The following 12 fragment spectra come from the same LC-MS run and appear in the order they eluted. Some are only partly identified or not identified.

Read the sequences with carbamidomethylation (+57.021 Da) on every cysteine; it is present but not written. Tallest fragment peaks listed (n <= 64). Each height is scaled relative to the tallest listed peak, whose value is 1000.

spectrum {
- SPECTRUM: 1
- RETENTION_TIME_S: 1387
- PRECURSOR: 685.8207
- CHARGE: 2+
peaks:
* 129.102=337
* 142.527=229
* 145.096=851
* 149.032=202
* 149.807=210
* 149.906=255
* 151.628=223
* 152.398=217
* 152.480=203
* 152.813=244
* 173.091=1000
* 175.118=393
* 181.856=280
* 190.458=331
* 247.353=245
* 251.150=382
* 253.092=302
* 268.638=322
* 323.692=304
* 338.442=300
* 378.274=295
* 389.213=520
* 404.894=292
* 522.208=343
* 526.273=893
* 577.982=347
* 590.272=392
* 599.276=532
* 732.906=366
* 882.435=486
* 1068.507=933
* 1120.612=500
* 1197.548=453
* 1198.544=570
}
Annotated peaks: y1 +R at 175.12, y3 +VD at 389.21, y4 +H at 526.27, y7 +NEL at 882.44, y9 +GE at 1068.51, y10 +E at 1197.55, y10^2 at 599.28, b2 +TA at 173.09, y10-H2O^2 at 590.27, a2 at 145.10, internal-LH at 251.15, y10 iso1 at 1198.54
Best match: TAEGENELHVDR via the M+1 peak
Estimated confidence: 99%
Could also be: none

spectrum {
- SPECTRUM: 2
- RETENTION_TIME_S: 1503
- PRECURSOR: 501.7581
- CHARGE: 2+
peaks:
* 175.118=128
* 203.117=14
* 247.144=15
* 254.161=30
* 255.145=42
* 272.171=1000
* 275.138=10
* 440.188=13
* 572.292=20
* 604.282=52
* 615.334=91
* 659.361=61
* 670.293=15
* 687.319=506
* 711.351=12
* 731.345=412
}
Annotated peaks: y1 +R at 175.12, y2 +P at 272.17, b2 +(+26.02)-TF at 275.14, b6 at 731.35, y2-H2O at 254.16, y2-NH3 at 255.15, y6-NH3 at 711.35, a2 at 247.14
Best match: (+26.02)-TFANRDPR
Estimated confidence: 40%
Could also be: none of these (prob. 60%)

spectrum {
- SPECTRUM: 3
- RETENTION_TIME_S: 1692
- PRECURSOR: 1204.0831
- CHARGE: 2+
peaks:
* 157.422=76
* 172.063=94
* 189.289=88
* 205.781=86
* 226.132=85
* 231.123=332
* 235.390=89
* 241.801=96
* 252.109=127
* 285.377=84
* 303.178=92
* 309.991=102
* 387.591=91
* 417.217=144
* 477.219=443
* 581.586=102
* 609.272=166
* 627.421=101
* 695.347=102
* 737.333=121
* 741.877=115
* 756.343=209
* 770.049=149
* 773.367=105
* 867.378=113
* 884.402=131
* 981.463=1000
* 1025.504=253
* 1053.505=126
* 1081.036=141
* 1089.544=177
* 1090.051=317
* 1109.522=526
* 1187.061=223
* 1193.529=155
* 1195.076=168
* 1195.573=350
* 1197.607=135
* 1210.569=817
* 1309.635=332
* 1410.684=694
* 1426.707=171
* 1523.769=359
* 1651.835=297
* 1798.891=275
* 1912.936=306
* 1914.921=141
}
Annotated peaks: y2 +QR at 303.18, y3 +N at 417.22, y7 at 981.46, y9 +GA at 1109.52, y10 +T at 1210.57, y11 +V at 1309.64, y12 +T at 1410.68, y13 +L at 1523.77, y14 +Q at 1651.84, y15 +F at 1798.89, y16 +N at 1912.94, y17^2 +H at 1025.50, y18^2 +K at 1089.54, b5 at 609.27, b6 +F at 756.34, b7 +Q at 884.40, b10 +LTV at 1197.61, b13 +TGA at 1426.71, y10-NH3 at 1193.53, y18-NH3^2 at 1081.04, b4-H2O at 477.22, b7-NH3 at 867.38, precursor-H2O^2 at 1195.08, precursor-NH3^2 at 1195.57, internal-HN at 252.11, y18^2 iso1 at 1090.05
Best match: NDKHNFQLTVTGAP(+15.99)QWHNQR
Estimated confidence: 60%
Could also be: NDKHNFQLTVTGAPQW(+15.99)HNQR (prob. 10%); none of these (prob. 30%)
The site of the modification is ambiguous.

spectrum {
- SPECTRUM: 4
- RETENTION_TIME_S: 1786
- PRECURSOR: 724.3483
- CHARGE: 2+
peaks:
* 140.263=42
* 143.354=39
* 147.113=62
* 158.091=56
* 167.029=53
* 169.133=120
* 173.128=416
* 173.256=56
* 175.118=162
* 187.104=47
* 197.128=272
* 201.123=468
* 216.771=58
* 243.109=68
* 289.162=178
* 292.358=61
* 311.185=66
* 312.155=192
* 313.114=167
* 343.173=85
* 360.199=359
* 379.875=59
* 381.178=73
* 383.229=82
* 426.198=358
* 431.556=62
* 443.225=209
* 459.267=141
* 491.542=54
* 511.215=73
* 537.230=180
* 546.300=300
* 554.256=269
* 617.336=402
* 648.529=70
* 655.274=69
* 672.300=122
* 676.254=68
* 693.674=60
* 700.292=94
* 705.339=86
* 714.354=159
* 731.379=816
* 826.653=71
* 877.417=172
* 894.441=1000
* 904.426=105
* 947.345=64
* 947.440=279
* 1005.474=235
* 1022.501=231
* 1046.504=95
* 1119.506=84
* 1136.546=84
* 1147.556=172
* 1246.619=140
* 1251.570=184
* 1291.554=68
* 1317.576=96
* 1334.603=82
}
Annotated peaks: y1 +R at 175.12, y2 +N at 289.16, y3 +A at 360.20, y4 +V at 459.27, y5 +S at 546.30, y6 +A at 617.34, y7 +N at 731.38, y8 +Y at 894.44, y9 +Q at 1022.50, y10 +N at 1136.55, y11 +D at 1251.57, b2 +(+26.02)-IG at 197.13, b3 +D at 312.16, b4 +N at 426.20, b5 +Q at 554.26, y1-NH3 at 158.09, y3-NH3 at 343.17, y7-NH3 at 714.35, y8-NH3 at 877.42, y9-NH3 at 1005.47, y10-NH3 at 1119.51, y12-NH3 at 1291.55, b5-NH3 at 537.23, b6-NH3 at 700.29, a2 at 169.13, internal-NQ at 243.11
Best match: (+26.02)-IGDNQYNASVANR
Estimated confidence: 80%
Could also be: none of these (prob. 20%)

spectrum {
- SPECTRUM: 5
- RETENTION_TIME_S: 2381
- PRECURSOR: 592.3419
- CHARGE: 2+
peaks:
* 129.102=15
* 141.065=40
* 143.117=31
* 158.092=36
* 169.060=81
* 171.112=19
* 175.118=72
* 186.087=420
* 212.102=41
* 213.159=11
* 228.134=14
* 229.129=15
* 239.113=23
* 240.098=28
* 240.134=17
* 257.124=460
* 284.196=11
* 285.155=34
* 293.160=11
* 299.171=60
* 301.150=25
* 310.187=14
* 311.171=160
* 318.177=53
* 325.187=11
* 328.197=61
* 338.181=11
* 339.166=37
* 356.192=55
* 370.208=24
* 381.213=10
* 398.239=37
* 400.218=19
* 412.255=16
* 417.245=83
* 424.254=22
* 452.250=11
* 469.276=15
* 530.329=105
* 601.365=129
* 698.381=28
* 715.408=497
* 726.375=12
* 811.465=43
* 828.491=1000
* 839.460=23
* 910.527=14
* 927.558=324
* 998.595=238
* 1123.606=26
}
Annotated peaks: y1 +R at 175.12, y2 +E(+14.02) at 318.18, y3 +V at 417.25, y4 +L at 530.33, y5 +A at 601.37, y6 +N at 715.41, y7 +L at 828.49, y8 +V at 927.56, y9 +A at 998.60, b2 +AN at 186.09, b3 +A at 257.12, b4 +V at 356.19, b5 +L at 469.28, y2-NH3 at 301.15, y3-NH3 at 400.22, y6-NH3 at 698.38, y7-NH3 at 811.47, y8-NH3 at 910.53, b2-NH3 at 169.06, b3-H2O at 239.11, b3-NH3 at 240.10, b4-H2O at 338.18, b4-NH3 at 339.17, b5-NH3 at 452.25, a2 at 158.09, a3 at 229.13, a4 at 328.20, internal-AV-CO at 143.12, internal-AV at 171.11, internal-VL at 213.16, internal-LN at 228.13, internal-AVL at 284.20, internal-NAV at 285.16, internal-LNA at 299.17, internal-NAVL at 398.24, internal-LNAL at 412.26
Best match: ANAVLNALVE(+14.02)R
Estimated confidence: 90%
Could also be: none

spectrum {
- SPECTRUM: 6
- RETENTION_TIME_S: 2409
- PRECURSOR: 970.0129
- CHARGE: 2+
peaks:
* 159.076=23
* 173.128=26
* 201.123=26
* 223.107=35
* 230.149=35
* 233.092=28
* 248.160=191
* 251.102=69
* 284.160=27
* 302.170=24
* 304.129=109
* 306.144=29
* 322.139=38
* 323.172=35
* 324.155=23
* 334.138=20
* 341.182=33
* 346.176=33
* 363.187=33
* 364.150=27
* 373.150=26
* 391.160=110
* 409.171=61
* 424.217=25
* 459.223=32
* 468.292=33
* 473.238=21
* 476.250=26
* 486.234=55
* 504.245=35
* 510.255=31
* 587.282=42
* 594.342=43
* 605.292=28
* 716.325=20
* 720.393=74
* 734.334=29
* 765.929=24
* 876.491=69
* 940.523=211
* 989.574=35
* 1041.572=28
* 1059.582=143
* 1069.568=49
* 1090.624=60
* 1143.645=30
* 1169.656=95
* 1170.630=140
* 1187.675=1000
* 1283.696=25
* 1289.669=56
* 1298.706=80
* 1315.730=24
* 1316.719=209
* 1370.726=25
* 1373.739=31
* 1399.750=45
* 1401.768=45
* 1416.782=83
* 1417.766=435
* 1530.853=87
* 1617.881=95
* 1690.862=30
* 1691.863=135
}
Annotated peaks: y2 +TK at 248.16, y3 +D at 363.19, y4 +F at 510.26, y6 +PI at 720.39, y7 +R at 876.49, y8 +I at 989.57, y9 +T at 1090.62, y10 +P at 1187.68, y10^2 at 594.34, y11 +Q(+0.98) at 1316.72, y12 +T at 1417.77, y13 +L at 1530.85, y13^2 at 765.93, y14 +S at 1617.88, b2 +GT at 159.08, b3 +Y at 322.14, b4 +S at 409.17, b15 at 1691.86, y2-H2O at 230.15, y10-H2O at 1169.66, y11-H2O at 1298.71, y12-H2O at 1399.75, b3-H2O at 304.13, b4-H2O at 391.16, b5-H2O at 504.25, b6-H2O at 605.29, b7-H2O at 734.33, internal-SL-CO at 173.13, internal-SL at 201.12, internal-YS-CO at 223.11, internal-YS-H2O at 233.09, internal-YS at 251.10, internal-SLT-H2O at 284.16, internal-SLT at 302.17, internal-FDT at 364.15, internal-PTIR at 468.29, internal-PIFD at 473.24
Best match: GTYSLTQ(+0.98)PTIRPIFDTK
Estimated confidence: 99%
Could also be: none

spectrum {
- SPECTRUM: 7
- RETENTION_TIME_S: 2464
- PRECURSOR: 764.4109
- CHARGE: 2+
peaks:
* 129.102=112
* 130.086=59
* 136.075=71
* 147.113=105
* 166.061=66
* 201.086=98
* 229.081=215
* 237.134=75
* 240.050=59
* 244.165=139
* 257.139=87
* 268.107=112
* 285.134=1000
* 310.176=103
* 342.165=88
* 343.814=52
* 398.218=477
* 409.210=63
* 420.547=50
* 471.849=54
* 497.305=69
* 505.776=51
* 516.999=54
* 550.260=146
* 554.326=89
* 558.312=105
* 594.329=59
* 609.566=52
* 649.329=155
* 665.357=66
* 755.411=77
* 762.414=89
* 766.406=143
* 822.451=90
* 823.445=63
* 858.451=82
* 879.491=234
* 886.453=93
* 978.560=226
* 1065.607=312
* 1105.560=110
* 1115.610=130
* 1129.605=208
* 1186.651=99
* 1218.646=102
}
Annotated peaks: y1 +K at 147.11, y2 +Y at 310.18, y5 +GNL at 594.33, y6 +A at 665.36, y7 +T at 766.41, y8 +I at 879.49, y9 +V at 978.56, y10 +H at 1115.61, y10^2 at 558.31, y11 +A at 1186.65, b2 +(+42.01)-DA at 229.08, b3 +L at 342.17, b5 +AH at 550.26, b6 +V at 649.33, b7 +I at 762.41, b11 at 1105.56, b12 +L at 1218.65, y1-H2O at 129.10, y1-NH3 at 130.09, a2 at 201.09, precursor-H2O^2 at 755.41, internal-HV at 237.13, imm. Y at 136.08
Best match: (+42.01)-DALAHVITAGNLYK
Estimated confidence: 80%
Could also be: none of these (prob. 20%)

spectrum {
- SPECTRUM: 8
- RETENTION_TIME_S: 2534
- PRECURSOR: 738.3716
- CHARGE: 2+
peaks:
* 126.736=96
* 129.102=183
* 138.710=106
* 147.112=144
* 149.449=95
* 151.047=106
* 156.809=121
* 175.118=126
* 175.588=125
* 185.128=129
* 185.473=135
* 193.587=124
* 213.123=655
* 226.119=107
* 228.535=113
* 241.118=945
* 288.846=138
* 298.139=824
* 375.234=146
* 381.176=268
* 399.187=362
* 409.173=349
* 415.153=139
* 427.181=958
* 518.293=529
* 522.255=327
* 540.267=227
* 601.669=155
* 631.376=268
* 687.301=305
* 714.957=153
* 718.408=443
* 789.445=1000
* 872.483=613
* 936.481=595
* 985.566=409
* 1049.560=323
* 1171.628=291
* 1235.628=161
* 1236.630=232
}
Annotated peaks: y1 +K at 147.11, y5 at 518.29, y6 +L at 631.38, y7 +S at 718.41, y8 +A at 789.45, y9 +M(+15.99) at 936.48, y10 +L at 1049.56, y12 +GE at 1235.63, b2 +(+26.02)-VD at 241.12, b3 +G at 298.14, b4 +E at 427.18, b5 +L at 540.27, b6 +M(+15.99) at 687.30, y1-H2O at 129.10, y9-CH4SO at 872.48, y10-CH4SO at 985.57, y12-CH4SO at 1171.63, b4-H2O at 409.17, b5-H2O at 522.26, a2 at 213.12, a4 at 399.19, y12 iso1 at 1236.63
Best match: (+26.02)-VDGELM(+15.99)ASLGNSIK
Estimated confidence: 75%
Could also be: none of these (prob. 25%)

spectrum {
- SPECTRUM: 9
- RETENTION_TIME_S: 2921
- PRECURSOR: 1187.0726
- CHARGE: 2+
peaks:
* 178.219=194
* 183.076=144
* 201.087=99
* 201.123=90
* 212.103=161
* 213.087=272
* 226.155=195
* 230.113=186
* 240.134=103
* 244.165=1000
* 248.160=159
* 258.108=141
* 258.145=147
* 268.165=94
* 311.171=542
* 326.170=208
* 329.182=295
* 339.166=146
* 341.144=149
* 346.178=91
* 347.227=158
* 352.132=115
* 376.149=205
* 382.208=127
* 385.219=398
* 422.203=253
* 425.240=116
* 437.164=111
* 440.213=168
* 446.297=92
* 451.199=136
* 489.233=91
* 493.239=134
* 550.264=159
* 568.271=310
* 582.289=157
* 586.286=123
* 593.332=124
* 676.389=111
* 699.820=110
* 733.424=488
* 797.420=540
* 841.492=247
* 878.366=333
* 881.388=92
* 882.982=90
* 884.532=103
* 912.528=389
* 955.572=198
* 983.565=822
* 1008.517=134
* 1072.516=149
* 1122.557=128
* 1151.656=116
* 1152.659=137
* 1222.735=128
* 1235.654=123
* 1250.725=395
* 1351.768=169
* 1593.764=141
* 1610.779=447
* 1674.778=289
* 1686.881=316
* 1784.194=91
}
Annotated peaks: y2 +TK at 248.16, y3 +V at 347.23, y4 +V at 446.30, y5 +M(+15.99) at 593.33, y7 +GF at 797.42, y9 +GW(+31.99) at 1072.52, y14 at 1674.78, y21^2 at 1122.56, b2 +EA at 201.09, b3 +G at 258.11, b7 at 586.29, y7-CH4SO at 733.42, y9-CH4SO at 1008.52, y14-CH4SO at 1610.78, b2-H2O at 183.08, b4-H2O at 339.17, b5-H2O at 440.21, b7-H2O at 568.27, a3 at 230.11, internal-GVT-H2O at 240.13, internal-GVT at 258.15, internal-GLP at 268.17, internal-LPD at 326.17, internal-AGVT at 329.18, internal-M(+15.99)VV at 346.18, internal-GFM(+15.99) at 352.13, internal-PDY at 376.15, internal-GFM(+15.99)V at 451.20, internal-LPDY at 489.23
Best match: EAGVTAGLPDYINGW(+31.99)GFM(+15.99)VVTK
Estimated confidence: 85%
Could also be: none of these (prob. 15%)

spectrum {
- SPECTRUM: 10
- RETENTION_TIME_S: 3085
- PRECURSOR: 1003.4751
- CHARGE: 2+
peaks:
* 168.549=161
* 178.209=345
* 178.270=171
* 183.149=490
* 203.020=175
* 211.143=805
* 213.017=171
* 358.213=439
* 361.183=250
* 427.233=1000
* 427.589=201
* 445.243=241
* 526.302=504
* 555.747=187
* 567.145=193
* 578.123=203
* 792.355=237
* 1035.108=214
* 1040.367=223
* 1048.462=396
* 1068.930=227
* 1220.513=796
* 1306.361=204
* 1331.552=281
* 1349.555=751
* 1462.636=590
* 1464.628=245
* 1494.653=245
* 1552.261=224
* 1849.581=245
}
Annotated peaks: y3 +ADR at 361.18, y7 at 792.36, y9 +QQ at 1048.46, y11 +GD at 1220.51, y12 +E at 1349.56, y13 +I at 1462.64, b2 +(+26.02)-IA at 211.14, b3 +F at 358.21, b4 +S at 445.24, y12-H2O at 1331.55, b4-H2O at 427.23, b5-H2O at 526.30, a2 at 183.15
Best match: (+26.02)-IAFSVIEGDQQTTNDADR
Estimated confidence: 90%
Could also be: none

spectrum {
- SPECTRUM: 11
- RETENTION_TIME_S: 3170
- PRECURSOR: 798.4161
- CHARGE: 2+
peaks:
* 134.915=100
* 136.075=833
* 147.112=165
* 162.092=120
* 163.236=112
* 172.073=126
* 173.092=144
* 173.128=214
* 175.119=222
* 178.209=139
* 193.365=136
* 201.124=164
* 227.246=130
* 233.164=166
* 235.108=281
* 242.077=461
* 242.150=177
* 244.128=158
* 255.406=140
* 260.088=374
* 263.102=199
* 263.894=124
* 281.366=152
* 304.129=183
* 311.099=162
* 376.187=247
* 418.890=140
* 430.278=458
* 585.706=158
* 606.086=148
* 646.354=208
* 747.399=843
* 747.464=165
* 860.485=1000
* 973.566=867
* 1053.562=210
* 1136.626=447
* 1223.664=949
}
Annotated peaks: y1 +R at 175.12, y4 +LAA at 430.28, y6 +TD at 646.35, y7 +T at 747.40, y8 +I at 860.49, y9 +L at 973.57, y10 +Y at 1136.63, y11 +S at 1223.66, b3 +N(+0.98)GS at 260.09, b3-H2O at 242.08, internal-SI-CO at 173.13, internal-SI at 201.12, imm. Y at 136.08
Best match: N(+0.98)GSISYLITTDLAAR
Estimated confidence: 90%
Could also be: none

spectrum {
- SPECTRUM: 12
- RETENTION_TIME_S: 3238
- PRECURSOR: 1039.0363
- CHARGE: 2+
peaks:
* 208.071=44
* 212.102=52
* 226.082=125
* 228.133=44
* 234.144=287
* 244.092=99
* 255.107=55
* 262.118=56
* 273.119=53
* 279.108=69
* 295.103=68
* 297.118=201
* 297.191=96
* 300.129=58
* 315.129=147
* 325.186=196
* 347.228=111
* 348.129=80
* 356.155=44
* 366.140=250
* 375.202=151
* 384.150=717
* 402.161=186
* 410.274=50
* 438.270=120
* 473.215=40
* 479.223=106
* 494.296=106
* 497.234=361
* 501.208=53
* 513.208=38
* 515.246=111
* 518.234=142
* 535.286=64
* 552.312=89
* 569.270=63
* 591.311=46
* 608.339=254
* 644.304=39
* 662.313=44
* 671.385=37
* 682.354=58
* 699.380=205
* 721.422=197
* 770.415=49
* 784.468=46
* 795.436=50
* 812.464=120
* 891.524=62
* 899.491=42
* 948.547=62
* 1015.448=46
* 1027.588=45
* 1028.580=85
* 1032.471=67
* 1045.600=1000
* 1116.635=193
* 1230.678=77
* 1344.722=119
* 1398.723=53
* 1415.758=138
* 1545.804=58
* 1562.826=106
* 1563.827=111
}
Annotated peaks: y2 +SK at 234.14, y3 +I at 347.23, y4 +F at 494.30, y5 +N at 608.34, y6 +I at 721.42, y8 +GI at 891.52, y9 +G at 948.55, y10 +P at 1045.60, y11 +A at 1116.64, y12 +N at 1230.68, y13 +N at 1344.72, y14 +A at 1415.76, y15 +F at 1562.83, b3 +(+42.01)-GGS at 244.09, b4 +A at 315.13, b5 +S at 402.16, b6 +I at 515.25, b7 +F at 662.31, b11 at 1032.47, y5-NH3 at 591.31, y10-H2O at 1027.59, y10-NH3 at 1028.58, y14-NH3 at 1398.72, y14-H2O^2 at 699.38, y15-NH3 at 1545.80, b3-H2O at 226.08, b4-H2O at 297.12, b5-H2O at 384.15, b6-H2O at 497.23, b7-H2O at 644.30, b11-NH3 at 1015.45, internal-PGG at 212.10, internal-IN at 228.13, internal-NF at 262.12, internal-ANN at 300.13, internal-PGGI at 325.19, internal-INF at 375.20, internal-PGGII at 438.27, internal-PGGIIN at 552.31, y15 iso1 at 1563.83
Best match: (+42.01)-GGSASIFANNAPGGIINFISK
Estimated confidence: 85%
Could also be: none of these (prob. 15%)

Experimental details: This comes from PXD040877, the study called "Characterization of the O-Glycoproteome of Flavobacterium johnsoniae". Sampled organism(s): Flavobacterium johnsoniae UW101. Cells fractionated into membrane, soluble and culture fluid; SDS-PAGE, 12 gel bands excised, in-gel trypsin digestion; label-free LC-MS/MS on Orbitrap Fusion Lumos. Sample details: strain: UW101; extract: SDS-PAGE gel bands, trypsin digest. Digestion: trypsin. The data come from Orbitrap Fusion Lumos.